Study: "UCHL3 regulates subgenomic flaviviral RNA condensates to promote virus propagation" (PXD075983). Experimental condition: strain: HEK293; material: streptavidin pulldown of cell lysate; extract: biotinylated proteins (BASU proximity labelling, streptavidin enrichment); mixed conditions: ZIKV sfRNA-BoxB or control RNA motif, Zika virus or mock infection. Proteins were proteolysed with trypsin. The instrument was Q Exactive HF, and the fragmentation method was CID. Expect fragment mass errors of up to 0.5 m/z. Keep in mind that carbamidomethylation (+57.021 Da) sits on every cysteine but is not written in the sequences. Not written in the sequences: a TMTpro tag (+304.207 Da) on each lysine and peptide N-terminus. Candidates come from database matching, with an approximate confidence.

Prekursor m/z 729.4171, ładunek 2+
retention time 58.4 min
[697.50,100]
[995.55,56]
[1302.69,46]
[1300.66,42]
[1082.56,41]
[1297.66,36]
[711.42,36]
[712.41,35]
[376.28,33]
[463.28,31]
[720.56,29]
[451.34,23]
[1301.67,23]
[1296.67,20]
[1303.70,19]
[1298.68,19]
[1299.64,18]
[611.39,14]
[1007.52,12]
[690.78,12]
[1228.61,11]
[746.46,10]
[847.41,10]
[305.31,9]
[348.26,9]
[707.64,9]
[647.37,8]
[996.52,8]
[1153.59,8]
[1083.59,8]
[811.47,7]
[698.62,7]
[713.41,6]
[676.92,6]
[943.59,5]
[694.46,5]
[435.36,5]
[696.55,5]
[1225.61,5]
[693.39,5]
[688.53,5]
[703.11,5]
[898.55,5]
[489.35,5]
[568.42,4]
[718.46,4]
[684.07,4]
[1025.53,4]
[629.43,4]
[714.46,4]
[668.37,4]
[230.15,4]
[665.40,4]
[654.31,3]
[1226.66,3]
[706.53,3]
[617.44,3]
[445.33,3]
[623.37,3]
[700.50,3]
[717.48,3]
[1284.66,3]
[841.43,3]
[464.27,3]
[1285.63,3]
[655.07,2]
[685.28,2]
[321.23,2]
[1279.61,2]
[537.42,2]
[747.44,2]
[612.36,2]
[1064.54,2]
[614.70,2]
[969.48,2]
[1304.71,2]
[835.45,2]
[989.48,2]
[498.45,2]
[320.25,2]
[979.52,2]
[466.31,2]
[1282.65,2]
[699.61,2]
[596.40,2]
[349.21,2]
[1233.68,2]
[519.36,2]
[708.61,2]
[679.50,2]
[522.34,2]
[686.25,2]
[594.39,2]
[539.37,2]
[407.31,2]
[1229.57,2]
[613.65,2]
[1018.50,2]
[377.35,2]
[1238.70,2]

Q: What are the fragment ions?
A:
451.34,y1 +K
611.39,y2 +C
712.41,y3 +T
811.47,y4 +V
898.55,y5 +S
995.55,y6 +P
1082.56,y7 +S
376.28,b1 +A
463.28,b2 +S
647.37,b4 +PS
746.46,b5 +V
847.41,b6 +T
1007.52,b7 +C
694.46,y3-18
1064.54,y7-18
445.33,b2-18
629.43,b4-18
989.48,b7-18
348.26,a1
435.36,a2
718.46,a5
979.52,a7
720.56,prec-18^2
377.35,b1 isotope
464.27,b2 isotope
612.36,y2 isotope
713.41,y3 isotope
747.44,b5 isotope
996.52,y6 isotope
1083.59,y7 isotope

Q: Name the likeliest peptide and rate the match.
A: ASPSVTCK, 0.99

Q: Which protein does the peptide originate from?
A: Zinc finger protein 609 (ZNF609, O15014), residues 1284 to 1291.

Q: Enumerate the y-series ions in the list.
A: y1, y2, y3, y4, y5, y6 and y7.